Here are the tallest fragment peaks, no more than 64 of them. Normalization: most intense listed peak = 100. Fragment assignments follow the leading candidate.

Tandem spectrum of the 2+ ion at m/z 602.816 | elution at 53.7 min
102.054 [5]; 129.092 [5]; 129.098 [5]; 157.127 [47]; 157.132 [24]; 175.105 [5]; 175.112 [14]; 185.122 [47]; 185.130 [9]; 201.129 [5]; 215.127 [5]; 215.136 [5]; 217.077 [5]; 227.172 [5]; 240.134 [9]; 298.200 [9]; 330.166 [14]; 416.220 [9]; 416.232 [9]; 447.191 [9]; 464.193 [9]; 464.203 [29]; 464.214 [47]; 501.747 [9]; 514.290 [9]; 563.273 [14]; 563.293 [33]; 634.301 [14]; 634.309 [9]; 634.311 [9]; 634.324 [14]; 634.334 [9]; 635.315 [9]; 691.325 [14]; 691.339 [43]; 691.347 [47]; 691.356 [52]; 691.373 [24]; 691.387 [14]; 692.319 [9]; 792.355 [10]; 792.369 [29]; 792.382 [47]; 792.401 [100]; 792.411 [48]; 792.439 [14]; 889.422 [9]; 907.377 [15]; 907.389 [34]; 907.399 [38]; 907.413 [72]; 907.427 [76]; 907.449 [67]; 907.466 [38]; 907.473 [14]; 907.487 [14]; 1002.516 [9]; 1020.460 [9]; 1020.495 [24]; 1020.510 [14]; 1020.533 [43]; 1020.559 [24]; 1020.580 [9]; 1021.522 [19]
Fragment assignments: a2 157.132, b2 185.130, LDT internal 330.166, y4-17 447.191, y4 464.214, y10-18^2 501.747, b5 514.290, y5 563.273, y6 634.311, y7 691.339, y8 792.382, y9 907.413, y10 1020.495
Top hit: ALLDTGAVSSDR [99%]
Mods: none
Theoretical neutral mass: 1203.6095 Da
Intensity explained: 23%
Bond coverage: 7 of 11
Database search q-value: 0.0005

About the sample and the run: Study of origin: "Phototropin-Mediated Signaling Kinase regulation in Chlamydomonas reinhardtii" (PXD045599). Biological source: Chlamydomonas reinhardtii. Protease used: trypsin. The instrument used was TripleTOF 5600.